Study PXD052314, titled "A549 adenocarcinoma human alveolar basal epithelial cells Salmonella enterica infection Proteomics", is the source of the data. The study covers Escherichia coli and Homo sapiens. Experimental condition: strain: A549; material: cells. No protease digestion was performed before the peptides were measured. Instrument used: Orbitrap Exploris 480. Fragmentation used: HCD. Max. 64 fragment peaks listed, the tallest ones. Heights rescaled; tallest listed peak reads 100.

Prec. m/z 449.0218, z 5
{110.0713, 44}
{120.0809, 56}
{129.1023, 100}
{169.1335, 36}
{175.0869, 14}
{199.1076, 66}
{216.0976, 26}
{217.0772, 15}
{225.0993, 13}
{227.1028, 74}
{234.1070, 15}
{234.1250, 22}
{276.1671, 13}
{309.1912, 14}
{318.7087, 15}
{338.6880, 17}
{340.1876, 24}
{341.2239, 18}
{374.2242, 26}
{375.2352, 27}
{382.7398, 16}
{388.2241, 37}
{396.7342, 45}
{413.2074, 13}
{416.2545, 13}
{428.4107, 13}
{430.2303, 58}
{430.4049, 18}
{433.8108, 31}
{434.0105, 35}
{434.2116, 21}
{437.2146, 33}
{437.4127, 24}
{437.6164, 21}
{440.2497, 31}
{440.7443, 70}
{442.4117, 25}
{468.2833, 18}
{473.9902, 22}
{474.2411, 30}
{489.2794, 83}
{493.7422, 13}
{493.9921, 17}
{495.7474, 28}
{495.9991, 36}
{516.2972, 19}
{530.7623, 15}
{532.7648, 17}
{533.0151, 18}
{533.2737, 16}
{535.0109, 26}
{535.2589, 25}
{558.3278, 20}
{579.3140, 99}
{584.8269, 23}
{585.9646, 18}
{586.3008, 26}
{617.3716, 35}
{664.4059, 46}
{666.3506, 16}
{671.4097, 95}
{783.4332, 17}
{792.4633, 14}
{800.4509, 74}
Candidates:
  NFSHGTHEYHAETIKNVRT | 99%
Matched intensity: 21%
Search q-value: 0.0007
Protein match: Pyruvate kinase PKM (PKM, P14618)
Position in protein: 75-93
Observed mass: 2240.073 Da
Ions assigned: 110.0713 is H immonium, 120.0809 is F immonium, 234.1250 is a2, 276.1671 is y2, 309.1912 is y5++, 375.2352 is y3, 416.2545 is y7++, 489.2794 is y4, 516.2972 is y9++, 533.2737 is y13+++, 584.8269 is y10++, 585.9646 is y15+++, 586.3008 is y15+++ 13C, 617.3716 is y5, 666.3506 is y11++
Another precursor seems to contribute: PELKPVQS (2+, m/z 449.26): 227.1028 is b2, 234.1070 is y2, 340.1876 is b3, 430.2303 is y4, 468.2833 is b4, 558.3278 is y5, 664.4059 is b6, 671.4097 is y6, 792.4633 is b7, 800.4509 is y7